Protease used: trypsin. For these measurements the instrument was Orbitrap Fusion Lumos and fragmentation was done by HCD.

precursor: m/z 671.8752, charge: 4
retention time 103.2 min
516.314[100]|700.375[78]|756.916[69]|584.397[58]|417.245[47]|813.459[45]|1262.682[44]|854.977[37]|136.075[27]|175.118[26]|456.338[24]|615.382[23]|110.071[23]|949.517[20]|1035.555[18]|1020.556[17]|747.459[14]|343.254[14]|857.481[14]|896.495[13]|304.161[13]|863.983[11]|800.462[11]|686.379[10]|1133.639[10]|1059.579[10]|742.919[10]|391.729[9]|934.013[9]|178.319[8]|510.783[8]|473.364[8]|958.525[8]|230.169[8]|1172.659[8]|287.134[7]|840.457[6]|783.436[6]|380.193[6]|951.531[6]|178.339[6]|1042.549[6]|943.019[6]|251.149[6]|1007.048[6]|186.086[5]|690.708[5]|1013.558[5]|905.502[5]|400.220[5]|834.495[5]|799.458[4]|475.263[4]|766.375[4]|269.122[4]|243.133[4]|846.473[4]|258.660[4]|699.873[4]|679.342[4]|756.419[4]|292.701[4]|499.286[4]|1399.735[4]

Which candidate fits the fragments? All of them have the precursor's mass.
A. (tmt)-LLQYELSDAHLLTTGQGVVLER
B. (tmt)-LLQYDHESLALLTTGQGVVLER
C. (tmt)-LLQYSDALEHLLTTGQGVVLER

The peptide is (tmt)-LLQYSDALEHLLTTGQGVVLER (C).

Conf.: high, 99%
Fragment ions:
mz,ion
110.071,imm. H
136.075,imm. Y
175.118,y1
186.086,GQ internal
230.169,cleaved tag
243.133,LE internal
251.149,HL internal
258.660,y4(2+)
287.134,y2-17
304.161,y2
343.254,b1
380.193,LEH internal
391.729,y7-18(2+)
400.220,y3-17
417.245,y3
456.338,b2
499.286,y4-17
516.314,y4
584.397,b3
615.382,y5
700.375,b10(2+)
747.459,b4
756.916,b11(2+)
783.436,y7-17
800.462,y7
813.459,b12(2+)
834.495,b5
840.457,y8-17
854.977,b13-18(2+)
857.481,y8
863.983,b13(2+)
905.502,b14-18(2+)
934.013,b15-18(2+)
943.019,b15(2+)
949.517,b6
958.525,y9
1007.048,b16(2+)
1020.556,b7
1035.555,b17(2+)
1042.549,y10-17
1059.579,y10
1133.639,b8
1172.659,y11
1262.682,b9
1399.735,b10